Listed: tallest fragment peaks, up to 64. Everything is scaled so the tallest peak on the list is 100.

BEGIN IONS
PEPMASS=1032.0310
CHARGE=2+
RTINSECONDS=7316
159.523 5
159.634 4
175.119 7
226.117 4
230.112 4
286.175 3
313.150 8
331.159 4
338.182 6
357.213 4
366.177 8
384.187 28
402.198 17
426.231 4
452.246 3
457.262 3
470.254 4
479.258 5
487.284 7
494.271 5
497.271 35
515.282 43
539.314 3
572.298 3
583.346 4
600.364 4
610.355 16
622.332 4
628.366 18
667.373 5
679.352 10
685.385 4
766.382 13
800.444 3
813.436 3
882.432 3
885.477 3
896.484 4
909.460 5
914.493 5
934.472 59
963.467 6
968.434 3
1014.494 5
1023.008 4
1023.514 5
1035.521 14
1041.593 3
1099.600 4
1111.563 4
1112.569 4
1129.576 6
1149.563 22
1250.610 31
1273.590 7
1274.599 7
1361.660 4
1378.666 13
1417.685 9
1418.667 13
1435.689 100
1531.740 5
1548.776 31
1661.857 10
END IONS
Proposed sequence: SAATALIGQTNTPASGGAK(+27.99)YR, probability 0.90
PTMs: formylation on K19 | Calculated mass: 2062.0443 Da | Precursor mass error: +1.5 ppm | Matched intensity: 83% | Bonds covered: 16 of 20 | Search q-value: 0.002 | Neutral mass: 2062.047 Da | Residues the ladder does not order: S1-A3, P13-A14, G17-A18
Ion assignments:
* 1435.689 = y14
* 934.472 = y9
* 515.282 = b6
* 497.271 = b6-H2O
* 1548.776 = y15
* 1250.610 = y12
* 384.187 = b5-H2O
* 1149.563 = y11
* 628.366 = b7
* 402.198 = b5
* 610.355 = b7-H2O
* 1035.521 = y10
* 766.382 = y7
* 1418.667 = y14-NH3
* 1378.666 = y13
* 679.352 = y6
* 1661.857 = y16
* 1417.685 = y14-H2O
* 313.150 = b4-H2O
* 487.284 = a6
* 175.119 = y1
* 338.182 = y2
* 1129.576 = b12
* 1023.514 = precursor-NH3++
* 494.271 = y3
* 1531.740 = y15-NH3
* 667.373 = b8-H2O
* 914.493 = b10
* 622.332 = y5
* 357.213 = ATAL internal
* 685.385 = b8
* 1112.569 = b12-H2O isotope
* 1111.563 = b12-H2O
* 896.484 = b10-H2O
* 331.159 = b4
* 230.112 = b3
* 286.175 = TAL internal

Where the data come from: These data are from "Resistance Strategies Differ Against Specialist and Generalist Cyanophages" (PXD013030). Cleavage enzyme: trypsin. Tandem mass spectra were obtained on Q Exactive by means of HCD fragmentation.